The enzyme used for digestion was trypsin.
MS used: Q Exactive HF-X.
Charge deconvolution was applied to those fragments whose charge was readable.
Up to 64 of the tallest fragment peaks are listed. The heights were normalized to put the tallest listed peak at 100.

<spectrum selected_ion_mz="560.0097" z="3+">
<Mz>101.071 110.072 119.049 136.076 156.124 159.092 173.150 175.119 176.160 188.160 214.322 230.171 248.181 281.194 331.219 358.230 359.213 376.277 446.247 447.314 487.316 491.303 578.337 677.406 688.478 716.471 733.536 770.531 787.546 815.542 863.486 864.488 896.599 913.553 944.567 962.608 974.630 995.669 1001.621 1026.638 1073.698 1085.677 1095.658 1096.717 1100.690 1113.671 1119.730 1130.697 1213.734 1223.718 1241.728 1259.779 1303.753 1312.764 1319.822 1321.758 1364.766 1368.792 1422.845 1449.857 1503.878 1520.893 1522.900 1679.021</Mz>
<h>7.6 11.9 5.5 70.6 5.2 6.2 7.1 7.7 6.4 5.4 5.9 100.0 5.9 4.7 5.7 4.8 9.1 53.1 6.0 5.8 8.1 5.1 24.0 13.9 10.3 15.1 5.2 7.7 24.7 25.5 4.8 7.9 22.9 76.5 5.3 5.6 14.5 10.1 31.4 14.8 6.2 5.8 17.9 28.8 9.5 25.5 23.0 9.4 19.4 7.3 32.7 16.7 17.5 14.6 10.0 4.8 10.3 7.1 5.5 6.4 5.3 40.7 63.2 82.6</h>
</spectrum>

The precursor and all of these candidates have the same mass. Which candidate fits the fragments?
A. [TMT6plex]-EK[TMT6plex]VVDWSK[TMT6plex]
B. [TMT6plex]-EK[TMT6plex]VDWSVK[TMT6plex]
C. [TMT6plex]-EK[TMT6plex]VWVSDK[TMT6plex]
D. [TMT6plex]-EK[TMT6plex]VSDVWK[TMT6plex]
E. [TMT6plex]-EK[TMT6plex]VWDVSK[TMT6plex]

Candidate C.

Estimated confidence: 0.99
Annotated peaks: 159.092 = immonium W | 230.171 = intact tag | 331.219 = a1 | 359.213 = b1 | 376.277 = y1 | 491.303 = y2 | 578.337 = y3 | 677.406 = y4 | 688.478 = a2 | 716.471 = b2 | 787.546 = a3 | 815.542 = b3 | 863.486 = y5 | 1001.621 = b4 | 1100.690 = b5 | 1319.822 = y7